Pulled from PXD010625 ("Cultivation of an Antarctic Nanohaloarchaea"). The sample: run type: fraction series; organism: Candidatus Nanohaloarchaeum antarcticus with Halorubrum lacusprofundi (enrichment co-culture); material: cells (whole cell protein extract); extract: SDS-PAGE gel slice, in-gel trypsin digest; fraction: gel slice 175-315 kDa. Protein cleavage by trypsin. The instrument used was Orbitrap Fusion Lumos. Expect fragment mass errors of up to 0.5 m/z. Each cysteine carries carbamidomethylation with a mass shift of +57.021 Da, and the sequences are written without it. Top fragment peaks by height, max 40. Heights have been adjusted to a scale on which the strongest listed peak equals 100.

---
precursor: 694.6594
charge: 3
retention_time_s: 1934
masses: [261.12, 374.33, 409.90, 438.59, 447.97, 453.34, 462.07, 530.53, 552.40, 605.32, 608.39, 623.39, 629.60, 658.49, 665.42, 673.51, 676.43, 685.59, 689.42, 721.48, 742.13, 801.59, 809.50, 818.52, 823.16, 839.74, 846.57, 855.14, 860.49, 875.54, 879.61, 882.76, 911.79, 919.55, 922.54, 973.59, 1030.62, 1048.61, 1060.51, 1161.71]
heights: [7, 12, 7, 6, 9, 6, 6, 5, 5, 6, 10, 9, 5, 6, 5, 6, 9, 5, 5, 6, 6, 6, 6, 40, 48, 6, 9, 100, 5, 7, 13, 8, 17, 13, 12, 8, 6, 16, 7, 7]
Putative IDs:
1. M[+15.9949]LIPEAFRDDDLM[+15.9949]EQAR (fairly confident, 85%)
2. something else (doubtful, 15%)
Molecular formula: C87H140N24O31S2
Calculated mass: 2080.9558 Da
Error: +0.3 ppm
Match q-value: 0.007
Measured neutral mass: 2080.956 Da
Stretches of unproven order: M1-L2, I3-E5, A6-F7, R8-R17
Marked peaks: 261.12 b2; 374.33 y3 or b3; 453.34 b4-H2O; 608.39 y15+++; 742.13 y12++; 818.52 b7; 855.14 y14++ or b14++; 860.49 y7-H2O; 911.79 y15++